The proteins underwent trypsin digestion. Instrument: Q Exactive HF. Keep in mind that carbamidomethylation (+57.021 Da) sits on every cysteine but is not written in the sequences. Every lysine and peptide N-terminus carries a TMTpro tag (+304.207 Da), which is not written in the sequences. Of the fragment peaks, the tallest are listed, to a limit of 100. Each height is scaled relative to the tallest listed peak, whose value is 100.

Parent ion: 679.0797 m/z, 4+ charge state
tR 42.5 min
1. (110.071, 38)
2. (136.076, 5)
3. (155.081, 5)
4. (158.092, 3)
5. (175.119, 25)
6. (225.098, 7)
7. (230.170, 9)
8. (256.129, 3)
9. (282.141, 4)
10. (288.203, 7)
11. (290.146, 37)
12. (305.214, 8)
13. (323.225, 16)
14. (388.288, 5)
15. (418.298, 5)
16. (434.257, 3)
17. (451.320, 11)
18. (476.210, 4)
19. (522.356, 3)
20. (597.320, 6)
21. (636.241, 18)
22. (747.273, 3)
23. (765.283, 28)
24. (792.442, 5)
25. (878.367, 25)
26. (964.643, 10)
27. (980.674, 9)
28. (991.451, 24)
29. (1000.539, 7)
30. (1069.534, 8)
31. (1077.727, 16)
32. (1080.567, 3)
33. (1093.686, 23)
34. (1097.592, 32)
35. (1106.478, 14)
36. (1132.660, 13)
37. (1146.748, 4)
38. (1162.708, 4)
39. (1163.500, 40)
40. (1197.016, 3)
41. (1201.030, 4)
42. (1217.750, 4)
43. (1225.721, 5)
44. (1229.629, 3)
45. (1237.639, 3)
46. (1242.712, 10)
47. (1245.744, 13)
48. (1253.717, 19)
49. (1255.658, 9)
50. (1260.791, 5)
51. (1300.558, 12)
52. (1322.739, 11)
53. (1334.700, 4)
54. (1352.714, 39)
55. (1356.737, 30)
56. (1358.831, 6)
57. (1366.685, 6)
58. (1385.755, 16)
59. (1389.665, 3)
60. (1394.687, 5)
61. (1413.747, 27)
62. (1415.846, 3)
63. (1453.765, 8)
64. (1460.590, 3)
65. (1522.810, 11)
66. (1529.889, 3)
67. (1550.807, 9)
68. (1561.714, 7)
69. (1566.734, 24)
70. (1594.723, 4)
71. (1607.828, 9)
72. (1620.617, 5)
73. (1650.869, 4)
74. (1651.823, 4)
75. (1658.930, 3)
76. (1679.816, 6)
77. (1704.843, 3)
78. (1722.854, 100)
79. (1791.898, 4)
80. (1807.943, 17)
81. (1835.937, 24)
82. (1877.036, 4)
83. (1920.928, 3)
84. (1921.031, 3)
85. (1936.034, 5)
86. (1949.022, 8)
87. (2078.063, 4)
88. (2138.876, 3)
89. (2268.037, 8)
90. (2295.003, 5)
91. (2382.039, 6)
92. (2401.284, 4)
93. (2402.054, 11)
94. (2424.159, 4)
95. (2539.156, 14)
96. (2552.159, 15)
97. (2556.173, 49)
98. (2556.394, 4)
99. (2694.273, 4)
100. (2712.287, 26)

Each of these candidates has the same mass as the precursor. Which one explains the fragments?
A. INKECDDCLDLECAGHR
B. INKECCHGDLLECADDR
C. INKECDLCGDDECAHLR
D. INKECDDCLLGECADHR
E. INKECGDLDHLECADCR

The answer is INKECCHGDLLECADDR, option B. Totals of matched b and y ions: 8 for A, 24 for B, 9 for C, 8 for D and 8 for E.

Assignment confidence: firm
Assignments:
  175.119 y1+
  290.146 y2+
  476.210 y4+
  636.241 y5+
  765.283 y6+
  878.367 y7+
  991.451 y8+
  1106.478 y9+
  1163.500 y10+
  1300.558 y11+
  1460.590 y12+
  1620.617 y13+
  418.298 b1+
  964.643 b3+
  1093.686 b4+
  1253.717 b5+
  1413.747 b6+
  1550.807 b7+
  1607.828 b8+
  1722.854 b9+
  1835.937 b10+
  1949.022 b11+
  2078.063 b12+
  2424.159 b15+
  158.092 y1-NH3+
  747.273 y6-H2O+
  1704.843 b9-H2O+
  1225.721 a5+
  1385.755 a6+
  1522.810 a7+
  1807.943 a10+
  1921.031 a11+
  110.071 H immonium
  305.214 cleaved tag